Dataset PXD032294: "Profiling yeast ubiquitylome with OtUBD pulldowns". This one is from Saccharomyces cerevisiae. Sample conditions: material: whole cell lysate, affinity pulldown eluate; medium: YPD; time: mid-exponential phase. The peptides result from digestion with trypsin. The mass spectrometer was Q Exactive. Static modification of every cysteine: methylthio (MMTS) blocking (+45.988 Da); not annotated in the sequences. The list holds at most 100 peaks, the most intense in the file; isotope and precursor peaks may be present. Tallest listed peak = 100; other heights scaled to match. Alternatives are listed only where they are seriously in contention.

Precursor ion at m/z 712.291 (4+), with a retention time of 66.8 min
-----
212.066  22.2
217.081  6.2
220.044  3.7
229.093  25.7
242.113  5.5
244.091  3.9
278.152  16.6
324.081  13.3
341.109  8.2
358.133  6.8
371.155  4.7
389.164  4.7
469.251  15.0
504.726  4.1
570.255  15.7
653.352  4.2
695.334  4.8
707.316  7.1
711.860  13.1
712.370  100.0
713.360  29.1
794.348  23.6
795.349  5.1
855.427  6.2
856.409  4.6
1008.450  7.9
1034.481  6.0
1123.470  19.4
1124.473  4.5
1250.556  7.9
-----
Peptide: NNEGSSNM[+15.9949]NM[+15.9949]NRNDLDDVSHYEMK
Assignment confidence: highly likely, 90%
Other contenders: -
PTMs: oxidation on M8 and oxidation on M10; Elemental formula: C110H172N36O47S3; Calculated monoisotopic mass: 2845.1338 Da; Bond coverage: 8 of 23; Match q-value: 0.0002; Source protein: High-affinity glutamine permease (GNP1, P48813); Residues: 11-34; Taxon: Saccharomyces cerevisiae; Precursor neutral mass: 2845.135 Da; Order not fixed by the main ion series: G4-L15, D17-V18, Y21-E22, M23-K24
Peak assignments: 212.066 b2-NH3+, 229.093 b2+, 244.091 internal NE, 278.152 y2+, 341.109 b3-NH3+, 358.133 b3+, 389.164 y6-NH3++, 504.726 y8++, 570.255 y4+, 707.316 y5+, 794.348 y6+, 795.349 y6+ M+1, 1008.450 y8+, 1123.470 y9+, 1124.473 y9+ M+1